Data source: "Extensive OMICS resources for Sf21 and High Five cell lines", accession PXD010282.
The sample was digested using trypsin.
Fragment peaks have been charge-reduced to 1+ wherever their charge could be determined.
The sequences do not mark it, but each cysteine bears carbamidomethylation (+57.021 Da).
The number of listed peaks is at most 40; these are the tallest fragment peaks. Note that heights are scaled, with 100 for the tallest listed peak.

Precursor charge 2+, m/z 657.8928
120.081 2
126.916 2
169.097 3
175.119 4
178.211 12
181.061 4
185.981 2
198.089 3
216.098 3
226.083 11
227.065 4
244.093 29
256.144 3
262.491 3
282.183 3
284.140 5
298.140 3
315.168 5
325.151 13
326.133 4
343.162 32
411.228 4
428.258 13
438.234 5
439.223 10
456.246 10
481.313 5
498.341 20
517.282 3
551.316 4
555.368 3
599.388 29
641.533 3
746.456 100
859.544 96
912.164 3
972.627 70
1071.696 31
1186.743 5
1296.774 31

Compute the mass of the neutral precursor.
1313.771 Da [(m/z − 1.00728) × 2].

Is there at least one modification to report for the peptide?
No modifications to list.

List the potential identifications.
QDVLLFTPILR
ID confidence: near certain
Other contenders: none close

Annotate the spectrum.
{"120.081": "imm F", "175.119": "y1", "216.098": "a2", "226.083": "b2-H2O", "227.065": "b2-NH3", "244.093": "b2", "315.168": "a3", "325.151": "b3-H2O", "326.133": "b3-NH3", "343.162": "b3", "438.234": "b4-H2O", "439.223": "b4-NH3", "456.246": "b4", "481.313": "y4-NH3", "498.341": "y4", "551.316": "b5-H2O", "599.388": "y5", "746.456": "y6", "859.544": "y7", "972.627": "y8", "1071.696": "y9"}

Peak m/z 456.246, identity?
The peak at m/z 456.246 comes from b4, that is, the first 4 residues (QDVL), charge 1+.